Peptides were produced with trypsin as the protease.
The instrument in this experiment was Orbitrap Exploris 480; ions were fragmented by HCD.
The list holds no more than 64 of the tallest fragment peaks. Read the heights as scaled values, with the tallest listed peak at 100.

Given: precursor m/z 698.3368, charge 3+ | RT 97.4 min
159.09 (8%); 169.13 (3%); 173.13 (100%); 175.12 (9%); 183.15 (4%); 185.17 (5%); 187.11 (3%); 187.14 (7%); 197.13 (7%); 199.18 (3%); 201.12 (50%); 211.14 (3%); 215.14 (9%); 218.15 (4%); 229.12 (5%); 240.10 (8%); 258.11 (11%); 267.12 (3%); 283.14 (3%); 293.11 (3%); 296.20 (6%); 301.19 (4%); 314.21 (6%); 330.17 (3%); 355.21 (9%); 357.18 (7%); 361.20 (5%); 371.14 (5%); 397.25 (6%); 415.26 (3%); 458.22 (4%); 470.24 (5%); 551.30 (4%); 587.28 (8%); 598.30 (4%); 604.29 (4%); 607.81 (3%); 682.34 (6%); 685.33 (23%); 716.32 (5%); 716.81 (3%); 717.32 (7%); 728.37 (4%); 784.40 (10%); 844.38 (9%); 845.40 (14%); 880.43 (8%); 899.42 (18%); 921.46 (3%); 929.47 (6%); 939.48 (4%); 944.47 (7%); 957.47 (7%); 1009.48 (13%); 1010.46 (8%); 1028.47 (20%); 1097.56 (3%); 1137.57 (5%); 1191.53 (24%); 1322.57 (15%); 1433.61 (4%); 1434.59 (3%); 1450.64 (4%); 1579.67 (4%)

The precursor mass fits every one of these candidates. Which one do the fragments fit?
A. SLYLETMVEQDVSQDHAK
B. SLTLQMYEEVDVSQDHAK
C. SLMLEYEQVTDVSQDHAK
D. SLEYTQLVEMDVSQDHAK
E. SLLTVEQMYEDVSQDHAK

Result: E, SLLTVEQMYEDVSQDHAK.

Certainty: 99%
Fragment annotation: 218.15 = y2 | 355.21 = y3 | 470.24 = y4 | 598.30 = y5 | 685.33 = y6 | 784.40 = y7 | 899.42 = y8 | 1028.47 = y9 | 1191.53 = y10 | 1322.57 = y11 | 1450.64 = y12 | 1579.67 = y13 | 201.12 = b2 | 314.21 = b3 | 415.26 = b4 | 1010.46 = y9-18 | 1433.61 = y12-17 | 716.81 = y12-18^2+ | 296.20 = b3-18 | 397.25 = b4-18 | 173.13 = a2 | 187.11 = int VS | 187.14 = int LT-28 | 197.13 = int LT-18 | 215.14 = int LT | 229.12 = int VE | 240.10 = int EQ-18 | 258.11 = int EQ | 293.11 = int YE | 330.17 = int TVE | 357.18 = int VEQ | 458.22 = int TVEQ